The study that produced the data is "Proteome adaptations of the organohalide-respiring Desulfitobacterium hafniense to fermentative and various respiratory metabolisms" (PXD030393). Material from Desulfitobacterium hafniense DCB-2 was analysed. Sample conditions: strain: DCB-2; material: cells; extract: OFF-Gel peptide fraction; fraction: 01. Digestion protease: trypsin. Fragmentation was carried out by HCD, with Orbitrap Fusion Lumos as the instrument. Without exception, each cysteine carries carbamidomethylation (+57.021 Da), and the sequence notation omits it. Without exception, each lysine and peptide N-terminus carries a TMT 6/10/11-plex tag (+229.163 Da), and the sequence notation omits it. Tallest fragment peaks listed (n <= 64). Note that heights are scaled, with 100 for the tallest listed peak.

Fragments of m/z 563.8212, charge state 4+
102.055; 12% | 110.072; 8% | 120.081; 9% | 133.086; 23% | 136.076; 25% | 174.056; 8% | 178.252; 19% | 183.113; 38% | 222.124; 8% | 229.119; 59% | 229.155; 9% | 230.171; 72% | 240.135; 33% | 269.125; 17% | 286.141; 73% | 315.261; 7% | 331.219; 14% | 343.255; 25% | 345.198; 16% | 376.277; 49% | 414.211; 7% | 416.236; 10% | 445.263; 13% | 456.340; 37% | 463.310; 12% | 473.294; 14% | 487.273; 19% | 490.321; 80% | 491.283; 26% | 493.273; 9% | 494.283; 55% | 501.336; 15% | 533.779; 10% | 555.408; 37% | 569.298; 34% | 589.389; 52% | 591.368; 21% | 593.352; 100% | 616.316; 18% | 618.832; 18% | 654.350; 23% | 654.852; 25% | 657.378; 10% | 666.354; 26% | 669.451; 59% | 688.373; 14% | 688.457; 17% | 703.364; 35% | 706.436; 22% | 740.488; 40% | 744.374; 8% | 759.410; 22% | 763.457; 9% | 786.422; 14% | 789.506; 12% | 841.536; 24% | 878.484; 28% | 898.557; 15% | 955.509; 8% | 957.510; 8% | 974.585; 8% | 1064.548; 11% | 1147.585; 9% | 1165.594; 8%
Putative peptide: TYVLGDADTINATVVNK
Assignment confidence: near certain
Alternative assignments: none
Theoretical neutral mass: 2251.2466 Da
Intensity explained: 42%
Bond coverage: 14 of 16
Protein: Putative cell wall binding repeat 2-containing protein (Dhaf_4482, B8FWI5)
Position in protein: 302-318
Organism: Desulfitobacterium hafniense
Neutral mass: 2251.256 Da
Ion assignments: 136.076 -> Imm-Y; 230.171 -> whole tag; 286.141 -> int. LGD; 331.219 -> b1+; 376.277 -> y1+; 473.294 -> y2-NH3+; 490.321 -> y2+; 494.283 -> b2+; 589.389 -> y3+; 593.352 -> b3+; 688.457 -> y4+; 706.436 -> b4+; 763.457 -> b5+; 789.506 -> y5+; 878.484 -> b6+; 974.585 -> y7+; 1064.548 -> b8+; 1147.585 -> b9-H2O+; 1165.594 -> b9+